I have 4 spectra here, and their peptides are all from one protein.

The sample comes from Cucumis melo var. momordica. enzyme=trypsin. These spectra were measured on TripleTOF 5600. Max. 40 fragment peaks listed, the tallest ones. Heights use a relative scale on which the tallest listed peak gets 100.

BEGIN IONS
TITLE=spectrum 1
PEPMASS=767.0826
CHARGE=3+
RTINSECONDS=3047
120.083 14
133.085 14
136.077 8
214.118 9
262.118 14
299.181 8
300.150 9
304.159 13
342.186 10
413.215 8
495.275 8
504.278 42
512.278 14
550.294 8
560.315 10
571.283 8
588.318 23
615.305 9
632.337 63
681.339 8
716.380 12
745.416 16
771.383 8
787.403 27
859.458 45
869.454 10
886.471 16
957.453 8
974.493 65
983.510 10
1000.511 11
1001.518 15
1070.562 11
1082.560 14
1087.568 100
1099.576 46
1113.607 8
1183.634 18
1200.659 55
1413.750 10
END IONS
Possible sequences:
* FNLNVQAVNVLLDNIQSIER 99%
Marked peaks: immonium F at 120.083, internal NV at 214.118, b2 at 262.118, y2 at 304.159, internal NVQA at 413.215, y4 at 504.278, a5 at 560.315, b5-17 at 571.283, b5 at 588.318, y5-17 at 615.305, y5 at 632.337, b6 at 716.380, y6 at 745.416, b7 at 787.403, y7 at 859.458, b8-17 at 869.454, b8 at 886.471, y8-17 at 957.453, y8 at 974.493, b9-17 at 983.510, b9 at 1000.511, y9-17 at 1070.562, b10-17 at 1082.560, y9 at 1087.568, b10 at 1099.576, y10-17 at 1183.634, y10 at 1200.659, y12 at 1413.750

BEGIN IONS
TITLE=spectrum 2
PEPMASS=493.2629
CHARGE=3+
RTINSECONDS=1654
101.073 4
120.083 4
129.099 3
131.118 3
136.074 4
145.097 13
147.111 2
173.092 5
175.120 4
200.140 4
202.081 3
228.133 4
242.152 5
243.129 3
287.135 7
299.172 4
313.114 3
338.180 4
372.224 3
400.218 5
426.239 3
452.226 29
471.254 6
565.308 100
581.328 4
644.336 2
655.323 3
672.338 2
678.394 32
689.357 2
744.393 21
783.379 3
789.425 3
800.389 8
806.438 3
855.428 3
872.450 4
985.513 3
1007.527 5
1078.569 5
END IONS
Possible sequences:
* TANLASNQIINYR 99%
Marked peaks: immonium Y at 136.074, a2 at 145.097, b2 at 173.092, y1 at 175.120, internal NL-28 at 200.140, internal SN at 202.081, internal NL at 228.133, internal QI at 242.152, b3 at 287.135, internal ANL at 299.172, y2 at 338.180, a4 at 372.224, b4 at 400.218, y3 at 452.226, b5 at 471.254, y4 at 565.308, y11-18^2+ at 644.336, b7 at 672.338, y5 at 678.394, y6-17 at 789.425, b8 at 800.389, y6 at 806.438, y8 at 1007.527, y9 at 1078.569

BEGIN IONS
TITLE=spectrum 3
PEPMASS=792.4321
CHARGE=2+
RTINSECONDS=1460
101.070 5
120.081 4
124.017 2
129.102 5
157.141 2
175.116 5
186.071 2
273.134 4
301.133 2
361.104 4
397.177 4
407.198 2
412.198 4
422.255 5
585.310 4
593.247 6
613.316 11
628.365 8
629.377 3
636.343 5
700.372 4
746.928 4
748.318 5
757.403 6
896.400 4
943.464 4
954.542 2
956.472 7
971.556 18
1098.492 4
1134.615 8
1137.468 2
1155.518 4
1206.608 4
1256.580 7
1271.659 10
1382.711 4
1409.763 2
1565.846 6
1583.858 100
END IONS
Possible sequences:
* ALQHYTELPDIKR 99%
Marked peaks: immonium Q at 101.070, y1 at 175.116, b5 at 613.316, y5 at 628.365, y10^2+ at 636.343, y11^2+ at 700.372, y8-17 at 954.542, b8 at 956.472, y8 at 971.556, y9 at 1134.615, y10 at 1271.659, y11-17 at 1382.711, b12 at 1409.763, parent at 1583.858

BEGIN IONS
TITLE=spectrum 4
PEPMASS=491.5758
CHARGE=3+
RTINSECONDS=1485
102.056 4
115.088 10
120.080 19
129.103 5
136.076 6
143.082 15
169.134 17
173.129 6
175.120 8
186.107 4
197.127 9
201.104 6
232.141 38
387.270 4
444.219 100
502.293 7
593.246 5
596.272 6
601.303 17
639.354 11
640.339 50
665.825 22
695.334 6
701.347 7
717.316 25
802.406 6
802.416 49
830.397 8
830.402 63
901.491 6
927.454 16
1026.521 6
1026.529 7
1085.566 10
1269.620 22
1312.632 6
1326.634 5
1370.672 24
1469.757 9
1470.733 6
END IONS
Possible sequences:
* AAEDANVYHDLVR 99%
Marked peaks: immonium E at 102.056, a2 at 115.088, immonium Y at 136.076, b2 at 143.082, y1 at 175.120, y3 at 387.270, y11^3+ at 444.219, y4 at 502.293, y10^2+ at 601.303, y5 at 639.354, y11^2+ at 665.825, y12^2+ at 701.347, y6 at 802.416, y7 at 901.491, y11-18 at 1312.632

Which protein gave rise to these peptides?
Clathrin heavy chain (E6C27_scaffold43052G001840, A0A5A7UJ54).